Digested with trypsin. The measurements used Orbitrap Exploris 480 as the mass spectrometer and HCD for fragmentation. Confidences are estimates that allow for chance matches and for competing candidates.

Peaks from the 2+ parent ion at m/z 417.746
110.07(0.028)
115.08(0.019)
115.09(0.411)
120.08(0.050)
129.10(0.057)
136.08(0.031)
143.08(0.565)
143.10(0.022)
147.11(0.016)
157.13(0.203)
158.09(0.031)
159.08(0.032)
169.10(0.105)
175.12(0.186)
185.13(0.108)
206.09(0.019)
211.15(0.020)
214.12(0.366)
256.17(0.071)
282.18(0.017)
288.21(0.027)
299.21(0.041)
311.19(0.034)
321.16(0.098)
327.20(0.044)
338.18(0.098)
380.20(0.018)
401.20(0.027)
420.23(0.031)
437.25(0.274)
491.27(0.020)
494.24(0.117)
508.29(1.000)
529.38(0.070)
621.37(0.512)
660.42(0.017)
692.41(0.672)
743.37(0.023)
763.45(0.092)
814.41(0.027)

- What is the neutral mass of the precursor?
  833.477 Da, the result of (m/z minus 1.00728) times 2.

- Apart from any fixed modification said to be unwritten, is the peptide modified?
  Nope.

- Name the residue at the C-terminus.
  It is arginine (R).

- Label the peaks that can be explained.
  508.29	y4+
692.41	y6+
143.08	b2+
621.37	y5+
115.09	a2+
214.12	b3+
437.25	y3+
157.13	internal AL-CO
175.12	y1+
185.13	internal AL
338.18	y2+
321.16	y2-NH3+
763.45	y7+
256.17	internal AAL
327.20	b4+
299.21	a4+
311.19	y5++
136.08	imm Y
420.23	y3-NH3+
158.09	y1-NH3+

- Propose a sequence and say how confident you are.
  AAALAVYR
Match confidence: confident

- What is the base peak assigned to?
  The signal at m/z 508.29 corresponds to y4+, namely the last 4 residues (AVYR), charge 1+.

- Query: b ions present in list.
  b2, b3 and b4.

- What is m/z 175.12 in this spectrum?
  m/z 175.12 is due to y1+, that is, the last residue (R), charge 1+.

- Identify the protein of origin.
  UvrABC system protein C (uvrC, A0A1M6C3B0, Desulfofundulus thermosubterraneus), residues 608 to 615.